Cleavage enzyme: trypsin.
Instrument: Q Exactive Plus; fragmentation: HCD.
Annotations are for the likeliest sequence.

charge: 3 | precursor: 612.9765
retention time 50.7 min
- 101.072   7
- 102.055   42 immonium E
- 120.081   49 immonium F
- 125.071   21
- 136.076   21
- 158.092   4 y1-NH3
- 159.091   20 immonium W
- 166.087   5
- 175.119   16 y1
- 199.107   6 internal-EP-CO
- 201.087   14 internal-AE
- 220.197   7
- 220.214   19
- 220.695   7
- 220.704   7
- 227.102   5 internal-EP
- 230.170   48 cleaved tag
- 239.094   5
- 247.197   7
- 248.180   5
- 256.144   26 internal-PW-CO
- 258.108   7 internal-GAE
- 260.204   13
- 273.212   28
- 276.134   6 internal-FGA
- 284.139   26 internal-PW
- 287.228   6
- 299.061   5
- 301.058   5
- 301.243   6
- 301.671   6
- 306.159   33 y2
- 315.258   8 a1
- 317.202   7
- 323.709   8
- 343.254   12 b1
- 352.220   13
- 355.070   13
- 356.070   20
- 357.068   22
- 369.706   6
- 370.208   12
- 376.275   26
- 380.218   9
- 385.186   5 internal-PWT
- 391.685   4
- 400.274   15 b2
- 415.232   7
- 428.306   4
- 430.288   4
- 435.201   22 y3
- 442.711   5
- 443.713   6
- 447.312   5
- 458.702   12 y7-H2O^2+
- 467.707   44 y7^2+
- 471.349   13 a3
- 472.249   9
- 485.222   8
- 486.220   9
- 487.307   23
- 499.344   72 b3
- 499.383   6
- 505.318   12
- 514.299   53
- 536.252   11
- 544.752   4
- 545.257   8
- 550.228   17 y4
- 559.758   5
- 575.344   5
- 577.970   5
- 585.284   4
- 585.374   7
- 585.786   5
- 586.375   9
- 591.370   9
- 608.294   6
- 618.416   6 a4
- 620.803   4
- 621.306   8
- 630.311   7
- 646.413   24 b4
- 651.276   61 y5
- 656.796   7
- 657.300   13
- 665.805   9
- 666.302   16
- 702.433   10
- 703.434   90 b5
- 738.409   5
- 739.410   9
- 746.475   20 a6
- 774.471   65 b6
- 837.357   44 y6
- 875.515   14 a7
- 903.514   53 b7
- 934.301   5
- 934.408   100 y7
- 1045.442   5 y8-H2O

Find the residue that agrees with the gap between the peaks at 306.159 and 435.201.
The residue matching the gap of 129.042 is glutamate (E), residue mass 129.043.

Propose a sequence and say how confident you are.
[TMT6plex]-IGVFGAEPWTDEMR - confident, 99%

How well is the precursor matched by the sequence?
Compared with the calculated m/z (612.9766), the error amounts to -0.1 ppm.